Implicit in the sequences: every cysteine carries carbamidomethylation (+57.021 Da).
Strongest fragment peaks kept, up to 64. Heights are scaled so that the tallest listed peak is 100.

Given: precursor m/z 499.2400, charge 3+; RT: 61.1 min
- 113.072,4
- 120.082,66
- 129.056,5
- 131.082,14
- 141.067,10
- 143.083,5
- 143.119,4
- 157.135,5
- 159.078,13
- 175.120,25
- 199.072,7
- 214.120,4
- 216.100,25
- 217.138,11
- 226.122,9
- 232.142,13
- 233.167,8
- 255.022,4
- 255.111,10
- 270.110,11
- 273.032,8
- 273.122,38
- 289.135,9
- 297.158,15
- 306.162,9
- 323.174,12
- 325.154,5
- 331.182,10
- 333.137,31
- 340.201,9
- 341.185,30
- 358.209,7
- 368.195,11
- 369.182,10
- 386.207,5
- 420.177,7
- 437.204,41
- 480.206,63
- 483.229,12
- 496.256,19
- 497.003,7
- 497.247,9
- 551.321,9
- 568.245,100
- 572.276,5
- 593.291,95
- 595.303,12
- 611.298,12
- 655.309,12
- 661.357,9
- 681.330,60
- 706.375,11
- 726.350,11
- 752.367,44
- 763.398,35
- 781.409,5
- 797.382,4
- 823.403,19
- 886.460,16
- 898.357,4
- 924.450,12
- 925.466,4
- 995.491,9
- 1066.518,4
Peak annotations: y4 568.245 | y5 681.330 | y6 752.367 | y3 437.204 | y1 175.120 | y7 823.403 | a2 131.082 | b2 159.078 | y8 924.450 | b8-H2O 655.309 | b9-H2O 726.350 | b3-H2O 270.110 | b2-H2O 141.067 | y2-NH3 289.135 | y2 306.162 | y9 995.491 | y3-NH3 420.177 | b7 572.276 | b10-H2O 797.382 | int. AAA 214.120
Candidate peptides:
1. GTEAAAATAAIMMMR (confidence 90%)
PTMs: none | Elemental formula: C60H106N18O20S3 | Cleavages seen: 10 of 14 | Protein: Serpin B6 (SERPINB6, P35237) | Location: 327-341

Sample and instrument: This sample is of Homo sapiens origin. The technique used to fragment the peptides was HCD.